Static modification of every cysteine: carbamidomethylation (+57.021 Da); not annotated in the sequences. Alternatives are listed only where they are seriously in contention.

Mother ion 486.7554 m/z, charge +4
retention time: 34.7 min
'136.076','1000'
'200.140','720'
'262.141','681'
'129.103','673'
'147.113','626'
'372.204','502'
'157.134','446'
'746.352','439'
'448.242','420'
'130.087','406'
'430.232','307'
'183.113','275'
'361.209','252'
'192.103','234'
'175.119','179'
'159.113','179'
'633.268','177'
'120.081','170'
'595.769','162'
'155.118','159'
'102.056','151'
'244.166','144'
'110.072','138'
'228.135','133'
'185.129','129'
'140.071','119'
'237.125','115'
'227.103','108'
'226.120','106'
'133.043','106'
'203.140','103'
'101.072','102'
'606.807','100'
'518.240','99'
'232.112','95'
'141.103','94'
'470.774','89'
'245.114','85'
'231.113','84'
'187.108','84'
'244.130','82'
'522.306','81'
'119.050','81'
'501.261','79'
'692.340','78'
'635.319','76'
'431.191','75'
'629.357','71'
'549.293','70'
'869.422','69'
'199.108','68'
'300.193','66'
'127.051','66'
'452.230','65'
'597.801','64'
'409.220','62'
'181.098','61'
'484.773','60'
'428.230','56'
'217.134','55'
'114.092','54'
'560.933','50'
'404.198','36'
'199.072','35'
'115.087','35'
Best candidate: ALCRKPEIEN(deam)GNLSVDK
Assignment confidence: almost certain, 98%
Modifications: deamidation on N10
Formula: C81H138N24O29S
Error: +7.3 ppm
Share of listed intensity explained: 43%
Backbone bonds with an ion: 13 of 16
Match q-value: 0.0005
Protein: Sushi domain-containing protein (LOC106783161, F6YWC0)
Position in protein: 90-106
Precursor neutral mass: 1942.992 Da
Residues the ladder does not order: A1-L2, C3-R4, P6-E7
Fragment ions:
mz,ion
147.11,y1
262.14,y2
361.21,y3
448.24,y4
185.13,b2
501.26,b4
629.36,b5
428.23,b7(2+)
484.77,b8(2+)
549.29,b9(2+)
606.81,b10(2+)
635.32,b11(2+)
692.34,b12(2+)
129.10,y1-H2O
130.09,y1-NH3
244.13,y2-H2O
245.11,y2-NH3
430.23,y4-H2O
597.80,b10-H2O(2+)
157.13,a2
300.19,int(LSV)
102.06,E immonium
133.04,C(cam) immonium

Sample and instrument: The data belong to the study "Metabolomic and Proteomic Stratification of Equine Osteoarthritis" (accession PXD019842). The sample derives from Equus caballus. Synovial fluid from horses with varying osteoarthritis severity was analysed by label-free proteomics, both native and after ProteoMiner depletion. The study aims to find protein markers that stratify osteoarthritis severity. Conditions of this sample: material: synovial fluid; extract: ProteoMiner depleted. Protease for the digest: trypsin. Data were collected on Q Exactive.